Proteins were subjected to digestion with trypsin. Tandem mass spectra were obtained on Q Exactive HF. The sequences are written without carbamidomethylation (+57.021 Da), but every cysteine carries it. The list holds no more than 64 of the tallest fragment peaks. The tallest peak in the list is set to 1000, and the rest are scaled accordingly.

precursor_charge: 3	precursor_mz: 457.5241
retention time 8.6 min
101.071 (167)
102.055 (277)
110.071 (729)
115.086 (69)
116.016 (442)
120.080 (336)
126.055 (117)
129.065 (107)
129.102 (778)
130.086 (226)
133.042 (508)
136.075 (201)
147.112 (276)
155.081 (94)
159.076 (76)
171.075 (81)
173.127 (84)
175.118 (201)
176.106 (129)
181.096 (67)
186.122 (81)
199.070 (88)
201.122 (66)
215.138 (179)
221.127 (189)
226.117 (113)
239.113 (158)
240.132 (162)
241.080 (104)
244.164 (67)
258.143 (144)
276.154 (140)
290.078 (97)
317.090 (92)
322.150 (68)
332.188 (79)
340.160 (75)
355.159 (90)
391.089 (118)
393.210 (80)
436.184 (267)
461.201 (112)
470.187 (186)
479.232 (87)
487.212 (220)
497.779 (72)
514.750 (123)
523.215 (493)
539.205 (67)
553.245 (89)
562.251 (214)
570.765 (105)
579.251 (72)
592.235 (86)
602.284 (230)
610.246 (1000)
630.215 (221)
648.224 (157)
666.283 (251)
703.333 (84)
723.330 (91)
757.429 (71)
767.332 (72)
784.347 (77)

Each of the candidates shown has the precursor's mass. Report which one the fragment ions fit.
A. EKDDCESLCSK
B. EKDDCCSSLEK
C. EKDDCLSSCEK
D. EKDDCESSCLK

The answer is C. b and y ions matched: 4 for A, 5 for B, 8 for C and 4 for D.

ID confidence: 99%
Ions assigned: 102.055 [a1], 129.102 [y1-H2O], 130.086 [y1-NH3], 133.042 [imm C(cam)], 147.112 [y1], 240.132 [b2-H2O], 258.143 [b2], 276.154 [y2], 355.159 [b3-H2O], 391.089 [DDC internal], 436.184 [y3], 470.187 [b4-H2O], 523.215 [y4], 539.205 [b9-H2O++], 592.235 [y5-H2O], 610.246 [y5], 630.215 [b5-H2O], 648.224 [b5], 723.330 [y6]